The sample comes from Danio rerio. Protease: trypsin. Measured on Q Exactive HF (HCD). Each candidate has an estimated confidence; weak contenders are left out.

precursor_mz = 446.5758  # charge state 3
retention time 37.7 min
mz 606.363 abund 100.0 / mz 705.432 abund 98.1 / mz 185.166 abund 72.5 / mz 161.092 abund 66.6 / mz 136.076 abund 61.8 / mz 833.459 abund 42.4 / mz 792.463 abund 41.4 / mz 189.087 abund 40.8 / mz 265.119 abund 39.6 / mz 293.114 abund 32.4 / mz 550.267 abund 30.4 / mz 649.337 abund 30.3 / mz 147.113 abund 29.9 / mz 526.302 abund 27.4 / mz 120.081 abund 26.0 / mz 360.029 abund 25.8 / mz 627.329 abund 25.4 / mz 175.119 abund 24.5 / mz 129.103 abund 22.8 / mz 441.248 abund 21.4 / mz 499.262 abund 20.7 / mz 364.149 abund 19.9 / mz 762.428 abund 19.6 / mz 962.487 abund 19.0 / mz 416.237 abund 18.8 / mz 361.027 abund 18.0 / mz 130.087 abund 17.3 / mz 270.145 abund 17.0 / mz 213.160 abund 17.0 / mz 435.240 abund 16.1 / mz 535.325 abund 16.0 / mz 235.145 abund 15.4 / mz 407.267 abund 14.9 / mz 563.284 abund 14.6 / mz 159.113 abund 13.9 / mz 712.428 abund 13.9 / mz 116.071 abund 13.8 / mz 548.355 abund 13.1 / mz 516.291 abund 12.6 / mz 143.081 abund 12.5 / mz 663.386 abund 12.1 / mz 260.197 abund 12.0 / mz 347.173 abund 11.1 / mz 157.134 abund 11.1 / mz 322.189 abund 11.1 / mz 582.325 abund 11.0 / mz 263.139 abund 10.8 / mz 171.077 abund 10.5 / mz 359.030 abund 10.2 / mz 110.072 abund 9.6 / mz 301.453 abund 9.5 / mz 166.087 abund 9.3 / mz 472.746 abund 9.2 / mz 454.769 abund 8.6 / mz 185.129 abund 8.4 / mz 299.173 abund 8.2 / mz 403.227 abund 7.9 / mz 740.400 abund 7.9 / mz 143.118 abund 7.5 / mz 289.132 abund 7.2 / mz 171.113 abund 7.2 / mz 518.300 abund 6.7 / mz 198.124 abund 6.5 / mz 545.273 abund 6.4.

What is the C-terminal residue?
Lysine (K).

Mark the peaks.
129.103 (y(1)-H2O) | 130.087 (y(1)-NH3) | 136.076 (imm(Y)) | 147.113 (y(1)) | 185.166 (a(2)) | 213.160 (b(2)) | 364.149 (internal-YEA) | 435.240 (y(3)) | 472.746 (y(8)-H2O^2) | 550.267 (y(4)) | 563.284 (y(9)^2) | 649.337 (y(5)) | 762.428 (y(6)) | 833.459 (y(7)) | 962.487 (y(8))

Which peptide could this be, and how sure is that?
LVYEALVDC[+57.0215]KK, probability 99%
Looks chimeric with: TSVAQFIK, 2+, precursor 447.26. Ions: 189.087 (b(2)) | 260.197 (y(2)) | 407.267 (y(3)) | 535.325 (y(4)) | 606.363 (y(5)) | 705.432 (y(6)) | 792.463 (y(7))